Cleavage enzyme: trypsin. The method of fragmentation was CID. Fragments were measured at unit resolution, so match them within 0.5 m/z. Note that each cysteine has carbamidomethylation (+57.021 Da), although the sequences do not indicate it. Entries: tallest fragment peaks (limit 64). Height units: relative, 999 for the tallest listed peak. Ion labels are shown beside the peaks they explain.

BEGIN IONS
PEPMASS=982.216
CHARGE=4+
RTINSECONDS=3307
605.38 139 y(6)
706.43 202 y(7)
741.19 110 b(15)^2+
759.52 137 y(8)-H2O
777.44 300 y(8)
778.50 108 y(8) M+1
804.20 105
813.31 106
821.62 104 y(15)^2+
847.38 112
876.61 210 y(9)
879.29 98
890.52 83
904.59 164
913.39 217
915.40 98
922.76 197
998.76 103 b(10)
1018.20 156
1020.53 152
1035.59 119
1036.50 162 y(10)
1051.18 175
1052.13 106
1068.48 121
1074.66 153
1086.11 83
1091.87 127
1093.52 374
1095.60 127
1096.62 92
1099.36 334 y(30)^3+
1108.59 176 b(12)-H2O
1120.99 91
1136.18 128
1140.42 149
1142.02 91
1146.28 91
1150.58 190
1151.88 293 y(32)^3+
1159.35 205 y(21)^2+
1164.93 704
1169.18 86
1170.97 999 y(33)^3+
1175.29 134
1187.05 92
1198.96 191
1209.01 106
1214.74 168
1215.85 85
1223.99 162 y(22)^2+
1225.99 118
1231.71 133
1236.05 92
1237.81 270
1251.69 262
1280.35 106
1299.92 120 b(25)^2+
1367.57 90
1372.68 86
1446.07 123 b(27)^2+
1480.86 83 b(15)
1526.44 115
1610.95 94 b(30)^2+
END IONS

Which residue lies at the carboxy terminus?
Arginine (R)

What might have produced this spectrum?
SESIGGTPIRGALQIEQSEESDQGKYECVATNSAGTR - very high, 99%

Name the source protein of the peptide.
Receptor-type tyrosine-protein phosphatase delta (Ptprd, Q64487, Mus musculus), residues 180 to 216; it is shared, with other genes numbering 1.

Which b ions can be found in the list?
b10, b15, b25, b27 and b30.

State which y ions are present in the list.
y6, y7, y8, y9, y10, y15, y21, y22, y30, y32 and y33.